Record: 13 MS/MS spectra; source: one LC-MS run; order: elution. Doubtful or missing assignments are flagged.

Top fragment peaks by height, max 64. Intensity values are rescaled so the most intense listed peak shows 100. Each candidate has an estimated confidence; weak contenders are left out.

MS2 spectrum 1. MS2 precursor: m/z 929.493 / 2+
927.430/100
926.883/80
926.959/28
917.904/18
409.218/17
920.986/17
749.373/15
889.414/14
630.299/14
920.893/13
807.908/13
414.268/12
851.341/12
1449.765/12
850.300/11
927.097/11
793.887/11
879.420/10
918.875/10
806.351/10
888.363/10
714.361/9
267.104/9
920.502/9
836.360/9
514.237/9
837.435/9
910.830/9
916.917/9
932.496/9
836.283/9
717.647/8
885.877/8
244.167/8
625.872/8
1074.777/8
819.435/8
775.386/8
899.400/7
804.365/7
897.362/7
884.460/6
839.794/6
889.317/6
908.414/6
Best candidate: AIHSPHATTQEVATAVPK 90%
Elemental formula: C81H132N24O26
Fragment matches: {"y2": 244.167, "b4": 409.218, "y4": 414.268, "b7": 714.361, "b15-H2O^2+": 749.373, "b16^2+": 807.908, "y16^2+": 837.435, "prec-H2O^2+": 920.502, "prec-NH3^2+": 920.986, "y14": 1449.765}

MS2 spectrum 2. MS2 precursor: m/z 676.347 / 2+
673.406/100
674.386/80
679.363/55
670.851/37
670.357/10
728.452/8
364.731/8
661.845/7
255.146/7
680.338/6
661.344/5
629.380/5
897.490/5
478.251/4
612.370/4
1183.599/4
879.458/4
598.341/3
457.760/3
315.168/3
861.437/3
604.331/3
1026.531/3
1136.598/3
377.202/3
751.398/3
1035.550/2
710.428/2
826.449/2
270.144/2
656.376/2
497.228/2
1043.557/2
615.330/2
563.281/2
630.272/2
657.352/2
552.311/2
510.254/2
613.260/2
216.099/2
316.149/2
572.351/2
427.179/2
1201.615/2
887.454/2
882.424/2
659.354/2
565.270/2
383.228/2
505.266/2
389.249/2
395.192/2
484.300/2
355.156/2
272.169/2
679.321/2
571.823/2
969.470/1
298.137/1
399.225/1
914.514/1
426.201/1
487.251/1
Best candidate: TNTGVQFVQETK 90%
Elemental formula: C58H94N16O21
Fragment matches: {"b2": 216.099, "y3": 377.202, "y4-H2O": 487.251, "y4": 505.266, "y5": 604.331, "y6": 751.398, "y7": 879.458, "y9": 1035.550, "y10": 1136.598}

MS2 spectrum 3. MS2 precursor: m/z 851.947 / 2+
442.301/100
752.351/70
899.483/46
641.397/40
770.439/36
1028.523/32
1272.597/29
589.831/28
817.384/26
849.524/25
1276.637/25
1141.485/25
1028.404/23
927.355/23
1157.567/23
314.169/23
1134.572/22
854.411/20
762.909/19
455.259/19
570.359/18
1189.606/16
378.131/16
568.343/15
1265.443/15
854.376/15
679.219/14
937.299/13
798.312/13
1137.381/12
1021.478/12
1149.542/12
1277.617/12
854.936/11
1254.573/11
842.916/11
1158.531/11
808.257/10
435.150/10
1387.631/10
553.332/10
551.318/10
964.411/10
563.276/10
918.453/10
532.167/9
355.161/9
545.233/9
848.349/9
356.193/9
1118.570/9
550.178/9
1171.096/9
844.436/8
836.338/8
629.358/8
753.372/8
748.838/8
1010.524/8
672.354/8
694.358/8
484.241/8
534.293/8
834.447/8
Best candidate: VVDLSASLNAAEEEKK 90%
Elemental formula: C72H123N19O28
Fragment matches: {"b3": 314.169, "b7": 672.354, "b9": 899.483, "y8": 918.453, "y10": 1118.570, "y11": 1189.606, "y12": 1276.637}

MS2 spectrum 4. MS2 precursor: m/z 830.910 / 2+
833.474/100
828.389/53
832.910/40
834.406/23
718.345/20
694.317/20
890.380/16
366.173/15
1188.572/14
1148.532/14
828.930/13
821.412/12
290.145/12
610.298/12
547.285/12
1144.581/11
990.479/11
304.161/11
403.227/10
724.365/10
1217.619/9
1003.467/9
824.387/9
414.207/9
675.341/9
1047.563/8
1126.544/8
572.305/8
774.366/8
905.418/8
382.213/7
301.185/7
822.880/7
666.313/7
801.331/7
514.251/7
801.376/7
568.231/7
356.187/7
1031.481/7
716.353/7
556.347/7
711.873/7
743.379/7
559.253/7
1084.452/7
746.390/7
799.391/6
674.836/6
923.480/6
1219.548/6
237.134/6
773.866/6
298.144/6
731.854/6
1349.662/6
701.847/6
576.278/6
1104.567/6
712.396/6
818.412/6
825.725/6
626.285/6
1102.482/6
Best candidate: DSLQNLENSLKDER 90%
Elemental formula: C67H113N21O28
Fragment matches: {"b3-H2O": 298.144, "y2": 304.161, "y4": 547.285, "y8": 990.479, "y10": 1217.619}

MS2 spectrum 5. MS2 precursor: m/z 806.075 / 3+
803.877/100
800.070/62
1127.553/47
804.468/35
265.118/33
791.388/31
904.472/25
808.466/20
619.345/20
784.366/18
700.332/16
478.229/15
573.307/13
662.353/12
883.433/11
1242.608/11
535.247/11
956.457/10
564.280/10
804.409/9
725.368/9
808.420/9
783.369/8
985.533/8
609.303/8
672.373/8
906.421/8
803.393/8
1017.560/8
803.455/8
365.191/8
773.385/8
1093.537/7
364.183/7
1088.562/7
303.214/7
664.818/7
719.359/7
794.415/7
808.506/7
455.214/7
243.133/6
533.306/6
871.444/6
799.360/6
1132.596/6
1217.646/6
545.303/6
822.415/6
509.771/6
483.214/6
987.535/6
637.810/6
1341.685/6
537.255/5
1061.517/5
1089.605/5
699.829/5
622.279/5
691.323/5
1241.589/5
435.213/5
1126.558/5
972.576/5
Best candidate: EIEEKELEEAQALLEETEKR 90%
Elemental formula: C102H170N26O41
Fragment matches: {"b2": 243.133, "y2": 303.214, "b4-H2O": 483.214, "y4": 533.306, "y5": 662.353, "b11^2+": 664.818, "b12-H2O^2+": 691.323, "b12^2+": 700.332, "y18^3+": 725.368, "y13^2+": 773.385, "y6": 791.388, "prec-H2O^3+": 800.070, "b14-H2O^2+": 804.409, "b7": 871.444, "y7": 904.472, "y8": 1017.560}

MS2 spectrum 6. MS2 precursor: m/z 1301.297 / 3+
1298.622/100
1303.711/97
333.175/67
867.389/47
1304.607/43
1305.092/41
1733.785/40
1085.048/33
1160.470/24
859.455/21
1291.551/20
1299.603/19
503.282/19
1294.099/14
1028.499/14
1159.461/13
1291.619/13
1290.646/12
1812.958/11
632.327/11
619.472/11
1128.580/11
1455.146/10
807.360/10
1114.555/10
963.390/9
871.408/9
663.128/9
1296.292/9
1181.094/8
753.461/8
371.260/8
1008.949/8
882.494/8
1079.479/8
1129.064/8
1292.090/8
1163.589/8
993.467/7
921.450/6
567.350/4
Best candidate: ILTAPASVEPIAMETSSIDELPSSDSNATDNIEAVGEK 60%
Fragment matches: {"y3": 333.175, "y5": 503.282, "b6": 567.350, "y6": 632.327, "b8": 753.461, "y8": 859.455, "y17^2+": 867.389, "b9": 882.494, "y25^2+": 1304.607, "y17": 1733.785}

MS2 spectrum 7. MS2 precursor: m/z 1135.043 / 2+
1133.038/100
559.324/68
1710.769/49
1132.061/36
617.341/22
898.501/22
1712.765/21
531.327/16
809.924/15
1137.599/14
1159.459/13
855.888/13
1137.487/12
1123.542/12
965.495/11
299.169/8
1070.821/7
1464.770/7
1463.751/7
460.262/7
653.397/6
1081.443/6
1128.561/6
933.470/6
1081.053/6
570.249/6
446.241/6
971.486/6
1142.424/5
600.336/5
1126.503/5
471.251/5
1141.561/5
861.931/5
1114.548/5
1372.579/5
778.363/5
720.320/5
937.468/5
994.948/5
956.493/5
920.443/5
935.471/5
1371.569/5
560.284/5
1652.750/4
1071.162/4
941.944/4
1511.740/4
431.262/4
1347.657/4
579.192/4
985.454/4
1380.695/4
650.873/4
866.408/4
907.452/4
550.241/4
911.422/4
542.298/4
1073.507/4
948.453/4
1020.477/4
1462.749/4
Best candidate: AQVFIPELGC[Carbamidomethyl]TFEC[Carbamidomethyl]PPTFR 90%
Elemental formula: C103H153N25O29S2
Fragment matches: {"b3": 299.169, "b4": 446.241, "a5": 531.327, "b5-NH3": 542.298, "b5": 559.324, "y5": 617.341, "y14^2+": 855.888, "b8": 898.501, "y9-NH3": 1137.487, "y11": 1371.569, "y11 isotope": 1372.579, "b14": 1652.750, "y14": 1710.769}

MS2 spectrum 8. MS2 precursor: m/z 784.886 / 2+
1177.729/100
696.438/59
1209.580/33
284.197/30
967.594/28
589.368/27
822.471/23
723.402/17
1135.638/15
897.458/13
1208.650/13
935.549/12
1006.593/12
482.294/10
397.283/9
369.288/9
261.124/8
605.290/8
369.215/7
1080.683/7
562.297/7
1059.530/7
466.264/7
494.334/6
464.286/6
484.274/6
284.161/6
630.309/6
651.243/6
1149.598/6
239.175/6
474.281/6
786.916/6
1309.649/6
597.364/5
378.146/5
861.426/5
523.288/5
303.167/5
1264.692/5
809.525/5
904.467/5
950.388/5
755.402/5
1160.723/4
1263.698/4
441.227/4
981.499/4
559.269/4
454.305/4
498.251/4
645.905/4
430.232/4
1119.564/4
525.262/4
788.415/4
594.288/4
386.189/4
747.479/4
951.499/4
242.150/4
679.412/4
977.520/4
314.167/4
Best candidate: YPVPMC[Carbamidomethyl]DIWFIK 90%
Elemental formula: C76H109N15O17S2
Fragment matches: {"b2": 261.124, "y9^2+": 605.290, "y7": 981.499, "y9": 1209.580}

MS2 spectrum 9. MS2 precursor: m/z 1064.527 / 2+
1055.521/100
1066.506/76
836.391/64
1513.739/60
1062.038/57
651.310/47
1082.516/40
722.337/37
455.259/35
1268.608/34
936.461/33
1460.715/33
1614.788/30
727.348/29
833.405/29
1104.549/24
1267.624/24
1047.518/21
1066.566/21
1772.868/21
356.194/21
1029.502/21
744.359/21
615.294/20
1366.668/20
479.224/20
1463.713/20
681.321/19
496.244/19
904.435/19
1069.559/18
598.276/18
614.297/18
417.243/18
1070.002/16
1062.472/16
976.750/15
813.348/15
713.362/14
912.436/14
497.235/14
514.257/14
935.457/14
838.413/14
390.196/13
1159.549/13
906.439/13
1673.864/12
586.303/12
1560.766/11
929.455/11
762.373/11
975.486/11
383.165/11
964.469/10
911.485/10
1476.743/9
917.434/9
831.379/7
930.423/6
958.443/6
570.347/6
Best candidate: QNLSATFVNAFVNAGFGQDK 99%
Elemental formula: C95H142N26O30
Fragment matches: {"b3": 356.194, "y3": 390.196, "b5-H2O": 496.244, "b5-NH3": 497.235, "b5": 514.257, "b6-NH3": 598.276, "y6": 651.310, "y7": 722.337, "b7-H2O": 744.359, "b7": 762.373, "y8": 836.391, "y9-H2O": 917.434, "y9": 935.457, "b9": 975.486, "b10-NH3": 1029.502, "prec-H2O^2+": 1055.521, "y10": 1082.516, "y12": 1267.624, "y13": 1366.668, "b14-NH3": 1460.715, "y14": 1513.739, "y15": 1614.788, "y17": 1772.868}

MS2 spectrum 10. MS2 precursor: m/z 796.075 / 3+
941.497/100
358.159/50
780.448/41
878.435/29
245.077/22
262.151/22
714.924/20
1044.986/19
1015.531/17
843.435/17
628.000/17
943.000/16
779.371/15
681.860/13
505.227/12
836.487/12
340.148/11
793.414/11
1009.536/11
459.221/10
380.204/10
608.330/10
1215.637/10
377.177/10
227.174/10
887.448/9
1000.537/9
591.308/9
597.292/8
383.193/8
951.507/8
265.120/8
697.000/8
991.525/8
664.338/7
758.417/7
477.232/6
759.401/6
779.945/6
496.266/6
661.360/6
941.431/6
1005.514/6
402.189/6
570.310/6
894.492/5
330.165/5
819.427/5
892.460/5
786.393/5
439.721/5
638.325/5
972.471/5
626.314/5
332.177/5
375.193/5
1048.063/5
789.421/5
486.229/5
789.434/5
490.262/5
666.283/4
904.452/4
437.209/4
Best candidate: EDLFPVADATAFFTDLHHVLK 60%
Fragment matches: {"b2": 245.077, "a3": 330.165, "b3-H2O": 340.148, "b3": 358.159, "PVAD internal": 383.193, "a4": 477.232, "b4": 505.227, "y15^2+": 843.435, "y17^2+": 941.497}

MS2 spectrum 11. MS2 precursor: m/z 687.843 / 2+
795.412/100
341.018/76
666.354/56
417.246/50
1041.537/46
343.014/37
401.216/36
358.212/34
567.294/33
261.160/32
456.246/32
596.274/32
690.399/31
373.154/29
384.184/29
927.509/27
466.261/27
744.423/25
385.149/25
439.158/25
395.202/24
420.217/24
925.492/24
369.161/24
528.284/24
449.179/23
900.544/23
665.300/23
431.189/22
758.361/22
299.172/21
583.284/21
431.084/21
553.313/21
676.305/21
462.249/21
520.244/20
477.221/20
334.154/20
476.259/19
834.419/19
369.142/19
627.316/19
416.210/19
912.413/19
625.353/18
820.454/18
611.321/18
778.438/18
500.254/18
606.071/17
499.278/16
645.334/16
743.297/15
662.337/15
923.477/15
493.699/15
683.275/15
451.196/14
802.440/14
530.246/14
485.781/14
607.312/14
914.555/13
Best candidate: WFDFLVFSASR 90%
Elemental formula: C68H91N15O16
Fragment matches: {"b2": 334.154, "y4": 420.217, "b3": 449.179, "y5": 567.294, "y6": 666.354, "y9": 1041.537}

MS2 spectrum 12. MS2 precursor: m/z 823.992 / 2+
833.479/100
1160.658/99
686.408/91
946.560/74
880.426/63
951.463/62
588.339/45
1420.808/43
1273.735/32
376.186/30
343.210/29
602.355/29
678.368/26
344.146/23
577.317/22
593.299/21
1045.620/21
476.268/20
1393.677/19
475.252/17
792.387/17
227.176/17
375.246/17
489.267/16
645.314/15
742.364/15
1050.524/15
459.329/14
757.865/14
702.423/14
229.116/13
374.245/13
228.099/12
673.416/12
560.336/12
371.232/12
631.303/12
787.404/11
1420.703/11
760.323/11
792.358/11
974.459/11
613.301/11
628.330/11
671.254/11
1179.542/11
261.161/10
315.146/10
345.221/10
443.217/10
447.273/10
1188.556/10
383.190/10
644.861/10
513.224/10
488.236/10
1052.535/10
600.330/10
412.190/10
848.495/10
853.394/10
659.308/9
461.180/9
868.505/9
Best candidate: ILFLDVIFPLSLEK 99%
Elemental formula: C82H131N15O20
Fragment matches: {"b2": 227.176, "y3-H2O": 371.232, "b3": 374.245, "FLD internal": 376.186, "FLDV internal": 475.252, "y4": 476.268, "LFLD internal": 489.267, "b5": 602.355, "y6": 686.408, "y7": 833.479, "y8": 946.560, "y9": 1045.620, "y10": 1160.658, "y11": 1273.735, "y12": 1420.808}
Probable second peptide in the scan: IDGSGQMAITVDVEVASDTPHPAR, charge 3, m/z 822.74; its peaks: y3 343.210, y5 577.317, y6 678.368, y8 880.426, y9 951.463, b10 974.459, b12 1188.556, y13 1393.677

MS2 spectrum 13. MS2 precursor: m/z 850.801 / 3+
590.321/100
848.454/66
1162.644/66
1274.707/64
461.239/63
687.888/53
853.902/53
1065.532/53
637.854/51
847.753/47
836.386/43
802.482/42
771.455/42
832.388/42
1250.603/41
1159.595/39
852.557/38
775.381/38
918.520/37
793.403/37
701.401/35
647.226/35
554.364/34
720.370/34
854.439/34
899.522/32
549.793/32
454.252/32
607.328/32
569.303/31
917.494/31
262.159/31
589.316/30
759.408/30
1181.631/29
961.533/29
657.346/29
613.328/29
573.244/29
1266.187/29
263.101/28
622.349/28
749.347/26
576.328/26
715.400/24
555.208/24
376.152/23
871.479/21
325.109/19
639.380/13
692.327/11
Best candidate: YPLEVLAIFDIVLM[Oxidation]DIVSTINR 90%
Elemental formula: C118H192N26O34S
Fragment matches: {"y10^2+": 589.316, "y5": 590.321, "b6": 715.400, "y7": 802.482, "b8": 899.522, "y8": 917.494, "y10-H2O": 1159.595, "b11": 1274.707}

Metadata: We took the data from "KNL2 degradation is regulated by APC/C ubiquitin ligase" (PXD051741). The sample material stems from Arabidopsis thaliana. Conditions of this sample: extract: IgG bead affinity purification, in-gel tryptic digest. Protease for the digest: trypsin. Analysis was carried out on maXis.